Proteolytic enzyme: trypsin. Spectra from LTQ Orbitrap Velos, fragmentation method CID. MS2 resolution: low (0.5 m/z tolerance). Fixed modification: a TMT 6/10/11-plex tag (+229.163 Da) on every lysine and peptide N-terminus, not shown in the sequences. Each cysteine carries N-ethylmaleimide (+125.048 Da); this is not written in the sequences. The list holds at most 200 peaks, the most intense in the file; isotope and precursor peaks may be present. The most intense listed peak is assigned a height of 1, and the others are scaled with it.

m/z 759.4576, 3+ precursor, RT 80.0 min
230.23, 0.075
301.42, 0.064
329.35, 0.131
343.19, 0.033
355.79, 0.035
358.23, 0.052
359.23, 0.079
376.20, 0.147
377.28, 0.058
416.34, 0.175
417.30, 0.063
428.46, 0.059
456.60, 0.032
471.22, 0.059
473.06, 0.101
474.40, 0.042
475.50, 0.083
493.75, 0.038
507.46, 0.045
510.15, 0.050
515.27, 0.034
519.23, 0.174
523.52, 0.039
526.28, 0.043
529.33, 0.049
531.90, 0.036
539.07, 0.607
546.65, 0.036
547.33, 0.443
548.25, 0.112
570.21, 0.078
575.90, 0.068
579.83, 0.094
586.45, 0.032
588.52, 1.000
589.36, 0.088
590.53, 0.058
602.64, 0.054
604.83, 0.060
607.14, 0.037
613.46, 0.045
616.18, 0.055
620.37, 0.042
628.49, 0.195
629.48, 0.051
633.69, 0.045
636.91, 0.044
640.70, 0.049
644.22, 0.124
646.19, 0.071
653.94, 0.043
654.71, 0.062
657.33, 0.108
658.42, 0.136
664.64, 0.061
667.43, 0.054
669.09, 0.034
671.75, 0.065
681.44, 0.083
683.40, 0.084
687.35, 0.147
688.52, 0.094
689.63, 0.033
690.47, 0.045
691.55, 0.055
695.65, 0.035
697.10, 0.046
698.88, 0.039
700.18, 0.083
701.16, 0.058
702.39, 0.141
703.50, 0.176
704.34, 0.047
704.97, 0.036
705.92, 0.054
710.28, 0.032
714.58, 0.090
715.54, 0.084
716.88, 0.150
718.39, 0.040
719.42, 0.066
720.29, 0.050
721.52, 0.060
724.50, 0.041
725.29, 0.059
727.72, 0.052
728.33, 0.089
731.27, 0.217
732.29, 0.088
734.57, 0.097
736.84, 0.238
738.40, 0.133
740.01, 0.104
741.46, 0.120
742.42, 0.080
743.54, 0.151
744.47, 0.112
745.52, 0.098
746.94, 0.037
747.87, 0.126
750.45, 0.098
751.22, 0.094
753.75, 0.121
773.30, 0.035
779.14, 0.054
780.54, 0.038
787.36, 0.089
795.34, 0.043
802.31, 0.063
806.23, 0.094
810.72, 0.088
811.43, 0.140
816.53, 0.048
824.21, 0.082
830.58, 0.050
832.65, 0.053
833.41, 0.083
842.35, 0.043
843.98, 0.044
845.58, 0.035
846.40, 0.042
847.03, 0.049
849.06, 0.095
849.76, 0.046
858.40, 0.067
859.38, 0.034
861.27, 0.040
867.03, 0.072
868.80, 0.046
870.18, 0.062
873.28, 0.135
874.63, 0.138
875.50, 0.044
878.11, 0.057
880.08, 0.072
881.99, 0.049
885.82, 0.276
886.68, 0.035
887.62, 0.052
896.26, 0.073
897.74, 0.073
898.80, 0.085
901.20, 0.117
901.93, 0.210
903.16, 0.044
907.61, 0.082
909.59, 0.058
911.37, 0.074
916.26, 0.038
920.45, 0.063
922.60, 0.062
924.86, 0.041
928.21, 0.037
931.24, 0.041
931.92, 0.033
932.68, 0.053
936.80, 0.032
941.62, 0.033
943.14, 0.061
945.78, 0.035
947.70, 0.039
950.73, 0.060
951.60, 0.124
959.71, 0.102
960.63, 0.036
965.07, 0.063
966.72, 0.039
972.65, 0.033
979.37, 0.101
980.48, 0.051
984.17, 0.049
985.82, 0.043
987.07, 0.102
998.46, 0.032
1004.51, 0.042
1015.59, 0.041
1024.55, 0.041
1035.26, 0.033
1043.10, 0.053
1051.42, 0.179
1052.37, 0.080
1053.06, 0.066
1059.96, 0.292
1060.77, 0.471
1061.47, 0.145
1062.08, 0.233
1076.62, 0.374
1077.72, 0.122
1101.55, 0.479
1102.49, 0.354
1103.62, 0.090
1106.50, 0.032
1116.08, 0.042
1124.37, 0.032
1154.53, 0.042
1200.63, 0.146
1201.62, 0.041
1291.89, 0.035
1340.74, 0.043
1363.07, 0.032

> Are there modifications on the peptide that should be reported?
No modification to report.

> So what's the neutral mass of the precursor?
Taking the proton mass 1.00728 off the m/z and then multiplying by 3 gives 2275.351 Da.

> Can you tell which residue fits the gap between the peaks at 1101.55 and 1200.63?
A difference of 99.08 is observed; it matches valine (V), residue mass 99.07.

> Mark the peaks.
376.20: y1 +K; 475.50: y2 +V; 832.65: y3 +K; 1076.62: y5 +PF; 539.07: y5++; 588.52: y6++ +V; 702.39: y8++ +LD; 810.72: y10++ +SE; 959.71: y13++ +NAL; 473.06: b2 +EN; 657.33: b4 +AL; 873.28: b6 +SE; 1101.55: b8 +LD; 1200.63: b9 +V; 753.75: precursor-H2O+++; 1077.72: y5 isotope; 1102.49: b8 isotope; 1201.62: b9 isotope

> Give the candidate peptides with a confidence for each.
ENALSELDVPFKVK
How sure: 99%

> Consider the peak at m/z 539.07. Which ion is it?
At m/z 539.07 the ion is y5++, which denotes the last 5 residues (PFKVK), charge 2+.